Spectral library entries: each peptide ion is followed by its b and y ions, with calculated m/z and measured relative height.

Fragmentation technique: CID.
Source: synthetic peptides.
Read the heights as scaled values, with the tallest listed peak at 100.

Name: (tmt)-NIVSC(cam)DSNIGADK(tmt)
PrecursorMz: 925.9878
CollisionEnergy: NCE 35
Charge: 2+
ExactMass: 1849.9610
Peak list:
344.213 44.0% b(1),
376.276 100.0% y(1),
457.297 52.0% b(2),
491.303 15.0% y(2),
556.366 66.0% b(3),
562.340 14.0% y(3),
619.361 55.0% y(4),
643.398 24.0% b(4),
732.445 23.0% y(5),
803.428 12.0% b(5),
846.488 18.0% y(6),
918.455 57.0% b(6),
933.520 64.0% y(7),
1005.487 8.0% b(7),
1048.547 19.0% y(8),
1119.530 33.0% b(8),
1208.578 22.0% y(9),
1232.614 40.0% b(9),
1289.636 14.0% b(10),
1295.610 76.0% y(10),
1360.673 11.0% b(11),
1394.678 41.0% y(11),
1475.700 68.0% b(12),
1507.762 10.0% y(12)

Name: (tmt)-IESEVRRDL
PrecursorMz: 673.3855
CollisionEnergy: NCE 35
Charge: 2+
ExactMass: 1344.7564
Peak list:
343.254 3.0% b(1),
403.230 3.0% y(3),
437.741 1.0% y(7)++,
472.297 15.0% b(2),
550.325 21.0% b(7)++,
559.331 40.0% y(4),
607.838 100.0% b(8)++,
658.399 9.0% y(5),
688.371 11.0% b(4),
787.440 2.0% y(6),
874.474 7.0% y(7),
943.541 12.0% b(6),
1003.517 1.0% y(8)

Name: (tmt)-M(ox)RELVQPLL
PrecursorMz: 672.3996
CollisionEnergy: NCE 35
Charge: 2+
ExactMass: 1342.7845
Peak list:
342.239 28.6% y(3),
470.297 42.8% y(4),
501.784 28.6% b(6)++,
550.310 28.6% b(7)++,
606.852 100.0% b(8)++,
874.502 14.3% b(5),
1002.560 42.8% b(6)

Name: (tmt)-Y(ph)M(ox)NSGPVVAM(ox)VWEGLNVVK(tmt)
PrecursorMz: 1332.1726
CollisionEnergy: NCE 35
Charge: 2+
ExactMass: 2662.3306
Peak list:
376.276 14.0% y(1),
473.200 5.0% b(1),
475.344 21.0% y(2),
574.413 13.0% y(3),
620.235 2.0% b(2),
636.879 3.0% y(9)++,
688.456 28.0% y(4),
710.397 2.0% y(10)++,
734.278 9.0% b(3),
745.916 3.0% y(11)++,
795.450 2.0% y(12)++,
801.540 6.0% y(5),
821.310 4.0% b(4),
844.984 5.0% y(13)++,
858.561 57.0% y(6),
878.332 14.0% b(5),
965.537 6.0% y(16)++,
975.384 4.0% b(6),
987.604 36.0% y(7),
1074.453 28.0% b(7),
1173.521 100.0% b(8),
1244.558 37.0% b(9),
1272.751 31.0% y(9),
1391.594 14.0% b(10),
1419.787 18.0% y(10),
1490.824 62.0% y(11),
1589.892 15.0% y(12),
1676.742 12.0% b(12),
1688.961 2.0% y(13),
1786.013 10.0% y(14),
1805.784 32.0% b(13),
1843.035 13.0% y(15),
1862.806 5.0% b(14),
1930.067 10.0% y(16),
1975.890 7.0% b(15)

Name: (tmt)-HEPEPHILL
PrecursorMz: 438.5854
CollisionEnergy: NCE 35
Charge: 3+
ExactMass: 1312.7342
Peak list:
132.102 1.0% y(1),
245.186 11.0% y(2),
248.639 6.0% b(2)++,
297.166 2.0% b(3)++,
361.687 10.0% b(4)++,
367.229 8.0% b(1),
410.214 13.0% b(5)++,
478.743 69.0% b(6)++,
496.272 12.0% b(2),
535.285 100.0% b(7)++,
591.827 15.0% b(8)++,
592.382 20.0% y(5),
593.324 3.0% b(3),
722.367 4.0% b(4),
818.477 3.0% y(7),
819.420 2.0% b(5)

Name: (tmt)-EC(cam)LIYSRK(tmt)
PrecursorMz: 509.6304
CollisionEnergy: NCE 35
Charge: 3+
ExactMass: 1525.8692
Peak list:
188.642 9.5% y(1)++,
266.692 4.1% y(2)++,
310.208 8.1% y(3)++,
359.213 25.7% b(1),
376.276 75.7% y(1),
391.740 8.1% y(4)++,
448.282 8.1% y(5)++,
519.243 44.6% b(2),
532.377 1.4% y(2),
576.308 55.4% b(7)++,
584.839 44.6% y(7)++,
619.409 5.4% y(3),
632.328 100.0% b(3),
745.412 79.7% b(4),
782.472 6.8% y(4),
895.556 2.7% y(5),
908.475 12.2% b(5),
995.507 6.8% b(6)

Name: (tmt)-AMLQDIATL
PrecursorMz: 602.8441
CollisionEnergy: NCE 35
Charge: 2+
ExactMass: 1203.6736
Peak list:
233.150 39.1% y(2),
304.187 17.4% y(3),
532.298 4.3% y(5),
545.332 4.3% b(3),
673.390 8.7% b(4),
788.417 17.4% b(5),
901.501 60.9% b(6),
972.539 100.0% b(7)

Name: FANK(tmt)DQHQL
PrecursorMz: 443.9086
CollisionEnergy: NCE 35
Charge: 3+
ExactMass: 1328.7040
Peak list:
219.113 13.0% b(2),
260.160 1.0% y(2),
333.156 3.0% b(3),
345.710 15.0% b(4)++,
397.219 5.0% y(3),
403.224 20.0% b(5)++,
467.253 2.0% b(6)++,
499.285 12.0% y(6)++,
525.278 9.0% y(4),
535.783 5.0% b(7)++,
556.307 100.0% y(7)++,
591.825 25.0% y(8)++,
599.812 11.0% b(8)++,
640.305 17.0% y(5)

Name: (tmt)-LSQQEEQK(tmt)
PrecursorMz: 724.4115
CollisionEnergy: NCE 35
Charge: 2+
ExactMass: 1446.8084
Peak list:
343.254 34.0% b(1),
376.276 34.0% y(1),
430.286 19.0% b(2),
504.334 51.0% y(2),
553.288 3.0% y(7)++,
558.345 25.0% b(3),
633.377 52.0% y(3),
686.403 28.0% b(4),
762.419 37.0% y(4),
815.446 51.0% b(5),
890.478 21.0% y(5),
944.489 59.0% b(6),
1018.537 13.0% y(6),
1072.547 32.0% b(7),
1105.569 100.0% y(7)

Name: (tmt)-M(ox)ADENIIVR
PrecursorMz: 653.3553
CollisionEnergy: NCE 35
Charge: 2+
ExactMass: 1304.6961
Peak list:
274.187 2.0% y(2),
377.206 8.0% b(1),
387.271 4.0% y(3),
448.243 2.0% b(2),
500.355 9.0% y(4),
563.270 58.0% b(3),
614.398 27.0% y(5),
692.312 13.0% b(4),
743.441 100.0% y(6),
806.355 7.0% b(5),
858.468 9.0% y(7),
919.439 17.0% b(6),
929.505 22.0% y(8),
1032.523 15.0% b(7),
1131.592 20.0% b(8)

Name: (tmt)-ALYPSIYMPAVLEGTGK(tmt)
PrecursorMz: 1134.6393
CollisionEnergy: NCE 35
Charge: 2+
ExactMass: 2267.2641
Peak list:
376.276 3.0% y(1),
414.291 33.0% b(2),
433.297 9.0% y(2),
534.345 6.0% y(3),
550.829 4.0% y(9)++,
577.355 79.0% b(3),
591.366 21.0% y(4),
674.407 3.0% b(4),
720.409 11.0% y(5),
761.440 12.0% b(5),
833.493 20.0% y(6),
846.466 14.0% y(14)++,
874.524 19.0% b(6),
932.561 8.0% y(7),
984.539 1.0% y(16)++,
1003.599 3.0% y(8),
1037.587 33.0% b(7),
1100.651 83.0% y(9),
1168.627 41.0% b(8),
1231.692 27.0% y(10),
1336.717 7.0% b(10),
1394.755 43.0% y(11),
1435.786 7.0% b(11),
1507.839 6.0% y(12),
1548.870 5.0% b(12),
1594.871 6.0% y(13),
1677.912 7.0% b(13),
1691.924 100.0% y(14),
1734.934 1.0% b(14),
1835.981 4.0% b(15),
1854.987 11.0% y(15),
1893.003 1.0% b(16),
1968.071 5.0% y(16)

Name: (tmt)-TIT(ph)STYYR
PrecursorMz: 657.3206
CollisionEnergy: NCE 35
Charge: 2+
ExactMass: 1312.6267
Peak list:
301.650 2.0% y(4)++,
331.218 5.0% b(1),
338.182 11.0% y(2),
345.166 2.0% y(5)++,
444.302 5.0% b(2),
492.215 4.0% y(7)++,
501.246 16.0% y(3),
602.293 12.0% y(4),
625.316 57.0% b(3),
689.325 100.0% y(5),
712.348 1.0% b(4),
813.396 5.0% b(5),
870.339 5.0% y(6),
976.459 5.0% b(6),
983.423 2.0% y(7),
1139.522 9.0% b(7)

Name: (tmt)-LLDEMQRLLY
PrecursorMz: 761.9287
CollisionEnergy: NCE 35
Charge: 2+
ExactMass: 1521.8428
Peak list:
295.165 2.0% y(2),
343.254 18.0% b(1),
408.249 2.0% y(3),
456.338 12.0% b(2),
558.308 48.0% b(7)++,
564.350 6.0% y(4),
571.365 100.0% b(3),
614.850 35.0% b(8)++,
671.392 77.0% b(9)++,
692.409 5.0% y(5),
700.408 33.0% b(4),
823.449 24.0% y(6),
831.448 17.0% b(5),
952.492 92.0% y(7),
959.507 9.0% b(6),
1067.519 21.0% y(8),
1115.608 2.0% b(7),
1180.603 26.0% y(9),
1228.692 2.0% b(8)

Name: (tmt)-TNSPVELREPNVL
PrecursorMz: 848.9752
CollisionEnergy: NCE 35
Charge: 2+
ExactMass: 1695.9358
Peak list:
331.218 14.0% b(1),
364.208 2.0% y(6)++,
442.266 9.0% y(4),
445.261 23.0% b(2),
532.293 45.0% b(3),
563.825 27.0% b(8)++,
571.309 2.0% y(5),
628.346 33.0% b(9)++,
629.346 23.0% b(4),
676.872 7.0% b(10)++,
683.870 2.0% y(12)++,
727.410 40.0% y(6),
728.414 50.0% b(5),
733.894 66.0% b(11)++,
783.428 45.0% b(12)++,
857.457 100.0% b(6),
969.536 20.0% y(8),
970.541 44.0% b(7),
1068.605 6.0% y(9),
1126.642 9.0% b(8),
1165.658 75.0% y(10),
1252.690 26.0% y(11),
1255.684 11.0% b(9),
1366.733 30.0% y(12),
1466.780 1.0% b(11)